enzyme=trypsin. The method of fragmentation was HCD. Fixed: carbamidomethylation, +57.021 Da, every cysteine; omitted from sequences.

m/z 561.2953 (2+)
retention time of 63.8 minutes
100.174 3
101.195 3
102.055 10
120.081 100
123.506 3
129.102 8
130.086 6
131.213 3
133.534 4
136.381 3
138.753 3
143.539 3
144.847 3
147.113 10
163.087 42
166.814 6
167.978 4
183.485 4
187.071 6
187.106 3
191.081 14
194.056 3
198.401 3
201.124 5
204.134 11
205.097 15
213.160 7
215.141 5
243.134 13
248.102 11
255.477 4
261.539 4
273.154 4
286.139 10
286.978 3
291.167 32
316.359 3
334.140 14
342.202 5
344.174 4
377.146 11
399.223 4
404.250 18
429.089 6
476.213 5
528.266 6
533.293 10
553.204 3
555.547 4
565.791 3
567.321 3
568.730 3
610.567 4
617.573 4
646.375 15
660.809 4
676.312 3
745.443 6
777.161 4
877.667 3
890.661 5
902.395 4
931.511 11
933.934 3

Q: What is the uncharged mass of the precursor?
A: The expression (m/z − 1.00728) × 2 evaluates to 1120.576 Da.

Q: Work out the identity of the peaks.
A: 102.055 = immonium E; 120.081 = immonium F; 129.102 = y1-H2O; 130.086 = y1-NH3; 147.113 = y1; 163.087 = a1; 187.071 = int(GE); 187.106 = y2-NH3; 191.081 = b1; 201.124 = int(IS); 204.134 = y2; 213.160 = int(VL); 215.141 = int(LE-CO); 243.134 = int(LE); 248.102 = b2; 273.154 = y3-H2O; 286.139 = int(GEV); 291.167 = y3; 342.202 = int(EVL); 377.146 = b3; 399.223 = int(GEVL); 404.250 = y4; 476.213 = b4; 533.293 = y5; 646.375 = y6; 745.443 = y7; 931.511 = y9

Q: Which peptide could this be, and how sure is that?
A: (+43.01)-FGEVLEISGK
Certainty: 0.99

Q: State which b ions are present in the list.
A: b1, b2, b3 and b4.